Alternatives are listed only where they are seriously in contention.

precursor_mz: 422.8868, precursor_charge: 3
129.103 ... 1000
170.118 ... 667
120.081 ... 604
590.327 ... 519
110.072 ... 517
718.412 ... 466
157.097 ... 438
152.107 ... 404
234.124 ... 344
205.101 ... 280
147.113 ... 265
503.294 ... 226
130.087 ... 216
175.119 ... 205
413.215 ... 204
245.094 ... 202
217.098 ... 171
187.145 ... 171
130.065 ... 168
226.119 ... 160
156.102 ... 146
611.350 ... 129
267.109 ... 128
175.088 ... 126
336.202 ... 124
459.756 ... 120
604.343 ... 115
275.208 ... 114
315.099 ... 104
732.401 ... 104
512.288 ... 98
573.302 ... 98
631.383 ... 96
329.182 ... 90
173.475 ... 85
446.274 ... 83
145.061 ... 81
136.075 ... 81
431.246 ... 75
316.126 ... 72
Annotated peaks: y1 147.11, y2 275.21, y4 446.27, y5 503.29, y6 590.33, y8^2 431.25, y9^2 459.76, y1-H2O 129.10, y1-NH3 130.09, y6-NH3 573.30, b2-NH3 245.09, a2 234.12, int. SGGN 316.13, int. GGK(hib) 329.18, immonium F 120.08
Putative IDs:
1) NFSGGK(hib)SGGNKK (90%)
Chemical formula: C53H87N17O19
Error: +1.7 ppm
Cleavages seen: 7 of 11
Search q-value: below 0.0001
Protein match: Calcium/calmodulin-dependent protein kinase type II subunit alpha (Camk2a, P11798)
Protein positions: 312-323
Precursor neutral mass: 1265.639 Da

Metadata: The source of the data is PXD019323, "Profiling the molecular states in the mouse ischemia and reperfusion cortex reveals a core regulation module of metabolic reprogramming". This one is from Mus musculus. Protease for the digest: trypsin. The measurements used Q Exactive Plus as the mass spectrometer and HCD for fragmentation.